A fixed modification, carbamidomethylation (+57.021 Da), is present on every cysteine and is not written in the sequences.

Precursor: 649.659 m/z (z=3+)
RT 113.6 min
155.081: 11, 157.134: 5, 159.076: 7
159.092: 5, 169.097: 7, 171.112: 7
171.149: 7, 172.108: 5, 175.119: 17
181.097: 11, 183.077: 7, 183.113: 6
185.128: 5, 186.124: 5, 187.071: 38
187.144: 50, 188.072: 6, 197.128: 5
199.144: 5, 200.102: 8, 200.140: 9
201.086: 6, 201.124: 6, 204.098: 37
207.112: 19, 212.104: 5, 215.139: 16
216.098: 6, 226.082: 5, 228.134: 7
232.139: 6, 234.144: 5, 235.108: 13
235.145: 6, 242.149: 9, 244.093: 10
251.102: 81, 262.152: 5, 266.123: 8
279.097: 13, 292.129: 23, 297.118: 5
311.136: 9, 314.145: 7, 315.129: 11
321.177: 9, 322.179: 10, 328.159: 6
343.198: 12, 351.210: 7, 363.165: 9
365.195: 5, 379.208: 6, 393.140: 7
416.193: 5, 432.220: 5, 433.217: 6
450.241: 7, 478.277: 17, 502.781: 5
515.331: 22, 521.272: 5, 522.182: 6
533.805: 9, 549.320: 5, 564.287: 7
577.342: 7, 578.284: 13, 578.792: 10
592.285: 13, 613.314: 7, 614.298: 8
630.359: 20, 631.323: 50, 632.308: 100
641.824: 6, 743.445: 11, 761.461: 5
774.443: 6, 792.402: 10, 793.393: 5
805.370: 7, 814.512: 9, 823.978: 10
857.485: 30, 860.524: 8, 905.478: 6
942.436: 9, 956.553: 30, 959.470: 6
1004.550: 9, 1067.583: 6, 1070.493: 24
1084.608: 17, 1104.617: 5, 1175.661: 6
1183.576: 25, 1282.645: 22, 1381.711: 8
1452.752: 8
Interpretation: DYNEALVHQIVVAYQAN
Reliability: 0.99
Molecular formula: C87H131N23O28; Intensity explained: 30%; Backbone bonds with an ion: 11 of 16; Organism: Cupriavidus metallidurans; Measured neutral mass: 1945.955 Da; Order not fixed by the main ion series: D1-Y2, A5-V7, Y14-Q15, A16-N17
Fragment ions: 204.098: y2 +AN | 279.097: b2 +DY | 393.140: b3 +N | 522.182: b4 +E | 805.370: b7 +ALV | 942.436: b8 +H | 1070.493: b9 +Q | 1183.576: b10 +I | 592.285: b10++ | 1282.645: b11 +V | 641.824: b11++ | 1381.711: b12 +V | 1452.752: b13 +A | 187.071: y2-NH3 | 314.145: y3-H2O | 315.129: y3-NH3 | 251.102: a2 | 363.165: AYQ internal | 365.195: VHQ internal | 379.208: HQI internal | 478.277: LVHQ internal | 188.072: y2-NH3 isotope

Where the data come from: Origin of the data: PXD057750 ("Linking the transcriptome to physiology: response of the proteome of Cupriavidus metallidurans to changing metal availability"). Origin (species): Cupriavidus metallidurans CH34. Experimental condition: medium: Tris-buffered mineral salt medium with sodium gluconate. The digesting enzyme was trypsin. Fragment spectra were generated by HCD and measured on Orbitrap Exploris 480.